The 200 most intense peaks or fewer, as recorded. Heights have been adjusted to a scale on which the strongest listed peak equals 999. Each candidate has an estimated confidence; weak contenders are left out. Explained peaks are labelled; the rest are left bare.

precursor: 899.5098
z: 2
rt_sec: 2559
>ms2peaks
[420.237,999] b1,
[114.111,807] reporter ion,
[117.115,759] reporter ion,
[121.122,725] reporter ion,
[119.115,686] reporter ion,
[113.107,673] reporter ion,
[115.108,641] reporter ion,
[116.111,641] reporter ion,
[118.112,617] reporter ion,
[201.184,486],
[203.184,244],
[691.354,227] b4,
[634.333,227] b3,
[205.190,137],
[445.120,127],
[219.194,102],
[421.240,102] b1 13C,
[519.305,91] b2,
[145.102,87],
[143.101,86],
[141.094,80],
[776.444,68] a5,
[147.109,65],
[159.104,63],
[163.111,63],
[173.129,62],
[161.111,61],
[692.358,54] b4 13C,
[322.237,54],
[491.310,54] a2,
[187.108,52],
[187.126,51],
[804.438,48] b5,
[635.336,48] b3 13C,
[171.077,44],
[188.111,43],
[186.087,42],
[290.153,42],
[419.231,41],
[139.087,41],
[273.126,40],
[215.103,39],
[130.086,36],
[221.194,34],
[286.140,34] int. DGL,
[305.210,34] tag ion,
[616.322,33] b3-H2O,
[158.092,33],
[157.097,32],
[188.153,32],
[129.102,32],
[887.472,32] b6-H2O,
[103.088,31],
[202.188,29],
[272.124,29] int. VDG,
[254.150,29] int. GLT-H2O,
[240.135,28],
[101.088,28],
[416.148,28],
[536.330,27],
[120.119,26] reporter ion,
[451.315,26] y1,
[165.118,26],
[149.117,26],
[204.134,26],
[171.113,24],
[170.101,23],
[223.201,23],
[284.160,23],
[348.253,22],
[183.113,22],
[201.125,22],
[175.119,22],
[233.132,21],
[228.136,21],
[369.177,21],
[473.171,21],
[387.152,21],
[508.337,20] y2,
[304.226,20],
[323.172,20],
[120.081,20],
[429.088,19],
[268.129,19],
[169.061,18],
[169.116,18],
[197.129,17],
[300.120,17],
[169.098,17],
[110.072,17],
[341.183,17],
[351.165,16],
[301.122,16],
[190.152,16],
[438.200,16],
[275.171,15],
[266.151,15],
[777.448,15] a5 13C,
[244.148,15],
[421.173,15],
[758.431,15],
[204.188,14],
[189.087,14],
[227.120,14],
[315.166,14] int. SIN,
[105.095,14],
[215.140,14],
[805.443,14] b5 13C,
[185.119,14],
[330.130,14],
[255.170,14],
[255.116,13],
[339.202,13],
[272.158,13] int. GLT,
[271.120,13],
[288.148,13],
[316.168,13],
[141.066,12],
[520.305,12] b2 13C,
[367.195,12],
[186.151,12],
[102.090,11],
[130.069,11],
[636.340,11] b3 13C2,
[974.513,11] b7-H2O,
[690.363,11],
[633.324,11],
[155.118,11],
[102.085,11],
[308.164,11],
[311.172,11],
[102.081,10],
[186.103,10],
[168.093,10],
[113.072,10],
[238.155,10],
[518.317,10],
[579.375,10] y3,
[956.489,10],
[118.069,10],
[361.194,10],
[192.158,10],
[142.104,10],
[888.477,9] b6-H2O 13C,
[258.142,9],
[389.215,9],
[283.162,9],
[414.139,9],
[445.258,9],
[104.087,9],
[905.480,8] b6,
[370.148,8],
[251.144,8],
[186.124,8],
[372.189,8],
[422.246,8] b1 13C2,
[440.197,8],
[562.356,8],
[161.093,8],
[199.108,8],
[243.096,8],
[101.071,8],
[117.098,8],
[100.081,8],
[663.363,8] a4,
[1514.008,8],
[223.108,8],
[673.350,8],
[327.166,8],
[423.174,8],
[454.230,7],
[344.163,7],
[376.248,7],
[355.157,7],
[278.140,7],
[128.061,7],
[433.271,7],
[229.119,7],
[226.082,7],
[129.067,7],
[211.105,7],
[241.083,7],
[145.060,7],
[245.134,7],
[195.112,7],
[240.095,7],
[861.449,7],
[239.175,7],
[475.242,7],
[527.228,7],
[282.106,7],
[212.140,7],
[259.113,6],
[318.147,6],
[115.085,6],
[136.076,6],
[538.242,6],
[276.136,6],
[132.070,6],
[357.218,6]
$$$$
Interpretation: [iTRAQ8plex]-DVDGLTSINAGK[iTRAQ8plex]
ID confidence: near certain
Formula: C63[13C]14H132N20[15N]2O26 | Calculated mass: 1797.0094 Da | Precursor mass error: -2.4 ppm | Matched intensity: 66% | Backbone bonds with an ion: 9 of 11 | Measured neutral mass: 1797.005 Da | Residues whose order the peaks leave open: S7-N9

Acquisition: The material is from Rattus rattus. Sample conditions: material: INS-1E insulinoma cells; strain: INS-1E. Proteolysis was carried out with trypsin. Fragmentation: HCD; instrument: LTQ Orbitrap Velos.